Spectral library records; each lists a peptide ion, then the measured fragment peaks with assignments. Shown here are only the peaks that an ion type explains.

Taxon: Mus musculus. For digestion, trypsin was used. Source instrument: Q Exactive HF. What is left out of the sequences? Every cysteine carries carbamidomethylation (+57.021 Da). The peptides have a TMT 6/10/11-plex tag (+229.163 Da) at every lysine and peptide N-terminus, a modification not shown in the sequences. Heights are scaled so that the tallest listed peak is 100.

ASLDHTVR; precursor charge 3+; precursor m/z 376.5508
157.108 4 y1-H2O+
158.092 36 y1-NH3+
175.119 100 y1+
230.170 77 whole tag
247.645 7 y4-H2O++
256.650 5 y4++
257.160 4 y2-NH3+
273.212 12 a1+
274.187 12 y2+
301.207 26 b1+
305.160 16 y5-H2O++
360.244 16 a2+
370.228 6 b2-H2O+
388.239 45 b2+
473.328 9 a3+
494.283 7 y4-H2O+
501.323 9 b3+
512.294 13 y4+
616.350 29 b4+
627.321 4 y5+
Confidence: secure

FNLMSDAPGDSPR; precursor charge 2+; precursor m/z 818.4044
120.081 3 F immonium
158.092 3 y1-NH3+
175.119 12 y1+
230.170 100 whole tag
255.145 12 y2-NH3+
270.108 3 internal-PGD
272.171 4 y2+
349.243 2 a1+
359.203 21 y3+
377.238 7 b1+
463.286 4 a2+
491.281 11 b2+
576.371 4 a3+
604.366 10 b3+
628.305 3 y6+
699.341 19 y7+
735.407 3 b4+
937.465 11 b6+
Confidence: secure

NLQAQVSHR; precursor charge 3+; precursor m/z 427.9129
158.093 16 y1-NH3+
175.119 64 y1+
197.103 5 internal-SH-CO
200.103 5 internal-QA
225.098 18 internal-SH
230.170 100 whole tag
295.151 9 y2-NH3+
312.178 9 y2+
316.218 15 a1+
344.213 91 b1+
382.183 9 y3-NH3+
399.210 33 y3+
457.297 55 b2+
498.278 25 y4+
557.361 8 a3+
585.356 36 b3+
609.310 12 y5-NH3+
626.336 6 y5+
656.393 8 b4+
697.371 7 y6+
Confidence: secure

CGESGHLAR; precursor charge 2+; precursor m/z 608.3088
158.093 16 y1-NH3+
167.093 10 internal-GH-CO
175.119 86 y1+
195.088 4 internal-GH
223.155 4 internal-HL-CO
229.129 4 y2-NH3+
230.170 71 whole tag
246.156 11 y2+
251.150 14 internal-HL
282.120 12 internal-SGH
308.171 3 internal-GHL
359.240 5 y3+
362.206 21 a1+
379.210 4 internal-GHLA
390.201 10 b1+
429.192 58 b6++
447.223 10 b2+
485.735 4 b7++
548.270 11 a3+
553.321 4 y5+
576.265 22 b3+
635.300 3 a4+
640.354 23 y6+
663.298 26 b4+
692.323 10 a5+
702.308 10 b5-H2O+
720.319 100 b5+
826.418 19 y8+
829.383 23 a6+
857.377 25 b6+
Confidence: secure

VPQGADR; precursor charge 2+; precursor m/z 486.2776
158.093 9 y1-NH3+
175.119 48 y1+
198.124 4 internal-PQ-CO
226.119 16 internal-PQ
230.171 100 whole tag
273.120 6 y2-NH3+
283.141 9 internal-PQG
290.146 2 y2+
301.244 34 a1+
329.239 30 b1+
354.178 6 internal-PQGA
372.152 2 internal-QGAD
401.178 3 y4-NH3+
418.205 5 y4+
426.292 2 b2+
469.205 10 internal-PQGAD
526.356 2 a3+
529.238 4 y5-NH3+
546.264 3 y5+
554.351 3 b3+
611.373 6 b4+
625.307 3 y6-H2O+
626.290 8 y6-NH3+
643.317 36 y6+
797.438 2 b6+
Confidence: secure